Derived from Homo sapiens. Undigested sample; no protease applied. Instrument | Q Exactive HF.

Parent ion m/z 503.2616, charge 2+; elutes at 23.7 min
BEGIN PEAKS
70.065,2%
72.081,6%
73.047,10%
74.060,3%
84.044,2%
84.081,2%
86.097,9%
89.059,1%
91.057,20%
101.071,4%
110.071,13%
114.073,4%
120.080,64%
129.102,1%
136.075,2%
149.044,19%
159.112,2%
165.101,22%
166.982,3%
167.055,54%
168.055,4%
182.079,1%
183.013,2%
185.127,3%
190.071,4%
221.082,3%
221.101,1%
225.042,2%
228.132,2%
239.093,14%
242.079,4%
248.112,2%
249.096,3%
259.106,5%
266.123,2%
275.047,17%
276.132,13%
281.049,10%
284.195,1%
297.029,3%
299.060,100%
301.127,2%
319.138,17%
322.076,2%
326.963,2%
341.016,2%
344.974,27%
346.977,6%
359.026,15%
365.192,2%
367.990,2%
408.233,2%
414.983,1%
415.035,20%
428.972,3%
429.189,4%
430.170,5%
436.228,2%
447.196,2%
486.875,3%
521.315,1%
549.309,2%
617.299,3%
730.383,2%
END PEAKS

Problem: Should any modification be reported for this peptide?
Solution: No modification to report.

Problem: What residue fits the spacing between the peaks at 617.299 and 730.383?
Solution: That is a gap of 113.084, so it matches leucine or isoleucine (L/I) (residue mass 113.084).

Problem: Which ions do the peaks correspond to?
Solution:
m/z 182.079: y1
m/z 319.138: y2
m/z 447.196: y3
m/z 617.299: y5
m/z 730.383: y6
m/z 276.132: b2
m/z 301.127: y2-H2O
m/z 430.170: y3-NH3
m/z 259.106: b2-NH3
m/z 284.195: int. IAV
m/z 365.192: int. VQH
m/z 436.228: int. AVQH
m/z 72.081: imm. V
m/z 84.044: imm. Q-NH3
m/z 86.097: imm. L/I
m/z 101.071: imm. Q
m/z 110.071: imm. H
m/z 120.080: imm. F
m/z 136.075: imm. Y

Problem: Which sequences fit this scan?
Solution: FQIAVQHY - high

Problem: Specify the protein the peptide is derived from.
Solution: Regulator of MON1-CCZ1 complex (RMC1, Q96DM3), residues 493 to 500.

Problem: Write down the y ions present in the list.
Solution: y1, y2, y3, y5 and y6.